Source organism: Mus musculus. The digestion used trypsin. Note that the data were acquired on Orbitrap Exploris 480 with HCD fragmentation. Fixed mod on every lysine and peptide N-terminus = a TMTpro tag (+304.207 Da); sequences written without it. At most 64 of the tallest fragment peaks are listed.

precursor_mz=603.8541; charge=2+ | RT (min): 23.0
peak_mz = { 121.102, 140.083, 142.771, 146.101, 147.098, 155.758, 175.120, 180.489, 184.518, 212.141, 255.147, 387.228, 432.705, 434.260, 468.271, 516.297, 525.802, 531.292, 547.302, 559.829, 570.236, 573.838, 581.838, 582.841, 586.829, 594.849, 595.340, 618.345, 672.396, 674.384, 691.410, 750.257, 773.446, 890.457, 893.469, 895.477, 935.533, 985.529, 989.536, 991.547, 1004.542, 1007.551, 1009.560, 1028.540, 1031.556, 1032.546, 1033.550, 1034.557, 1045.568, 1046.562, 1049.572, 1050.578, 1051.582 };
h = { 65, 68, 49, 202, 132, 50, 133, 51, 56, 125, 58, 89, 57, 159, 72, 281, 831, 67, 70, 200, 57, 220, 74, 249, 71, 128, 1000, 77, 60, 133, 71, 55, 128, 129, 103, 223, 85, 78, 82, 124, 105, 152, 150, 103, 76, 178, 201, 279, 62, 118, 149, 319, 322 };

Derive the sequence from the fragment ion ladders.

At charge 2+, a precursor m/z of 603.8541 gives a neutral mass of 1205.694 Da.

y-ion ladder, read starting at the C-terminus, from H2O plus a proton (19.018):
y1 175.120: +156.102 = R
y 516.297: +341.177 = a gap of unknown composition
y 672.396: +156.099 = R
y 773.446: +101.050 = T
The last y ion falls 433.25 short of MH+, which corresponds to E with the terminal +304.21

From the N-terminus, the b series, with one proton (1.007) as its origin:
b1 434.260: +433.253 = E with the terminal +304.21
b3 691.410: +257.150 = a gap consistent with R + T
b5 935.533: +244.123 = a gap consistent with F + P, or L/I + M
What is left from the last b ion to MH+ less water: 253.16 = a gap consistent with P + R

Across the two ladders, b 935.533 to the complement of y 175.120: 97.06 = P

From these steps alone: ETR[244.123]PR.

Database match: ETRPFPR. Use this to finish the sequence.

244.123: PF, 244.121 by calculation
Whole peptide: calculated 1205.684 Da, measured 1205.694.

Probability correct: 0.95
Identified fragments: 175.120 -> y1, 255.147 -> y2-NH3, 387.228 -> y6++, 434.260 -> b1, 468.271 -> b5++, 516.297 -> y4, 594.849 -> precursor-H2O++, 595.340 -> precursor-NH3++, 672.396 -> y5, 674.384 -> b3-NH3, 691.410 -> b3, 773.446 -> y6, 935.533 -> b5